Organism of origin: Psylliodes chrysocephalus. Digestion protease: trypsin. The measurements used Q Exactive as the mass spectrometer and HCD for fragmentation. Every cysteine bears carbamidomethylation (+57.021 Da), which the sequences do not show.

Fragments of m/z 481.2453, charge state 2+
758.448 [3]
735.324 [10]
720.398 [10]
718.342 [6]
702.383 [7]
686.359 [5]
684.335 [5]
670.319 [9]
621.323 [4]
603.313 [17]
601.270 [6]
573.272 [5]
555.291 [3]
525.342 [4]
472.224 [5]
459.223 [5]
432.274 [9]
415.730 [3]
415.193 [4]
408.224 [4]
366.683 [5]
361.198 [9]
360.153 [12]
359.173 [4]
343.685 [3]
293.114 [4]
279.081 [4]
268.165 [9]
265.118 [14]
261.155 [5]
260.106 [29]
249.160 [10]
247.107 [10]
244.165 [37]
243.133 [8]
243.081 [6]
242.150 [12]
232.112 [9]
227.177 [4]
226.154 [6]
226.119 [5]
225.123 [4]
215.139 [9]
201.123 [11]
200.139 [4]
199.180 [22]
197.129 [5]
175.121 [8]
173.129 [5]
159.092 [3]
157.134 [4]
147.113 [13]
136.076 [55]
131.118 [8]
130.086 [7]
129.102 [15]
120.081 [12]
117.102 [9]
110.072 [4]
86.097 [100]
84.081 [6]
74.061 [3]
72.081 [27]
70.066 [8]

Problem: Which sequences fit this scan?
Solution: {"VCVPFDPK": "98%"}

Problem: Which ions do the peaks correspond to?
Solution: immonium P at 70.066; immonium V at 72.081; immonium K-NH3 at 84.081; immonium F at 120.081; y1-H2O at 129.102; y1-NH3 at 130.086; y1 at 147.113; y2-H2O at 226.154; a2 at 232.112; y2 at 244.165; b2 at 260.106; b3 at 359.173; internal PFD at 360.153; internal VPFD at 459.223; y5 at 603.313; y6 at 702.383

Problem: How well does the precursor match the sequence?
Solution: Calculated m/z 481.2442 implies an error of +2.2 ppm.

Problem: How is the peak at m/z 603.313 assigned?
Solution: mz=603.313; ion=y5; description=the last 5 residues (PFDPK), charge 1+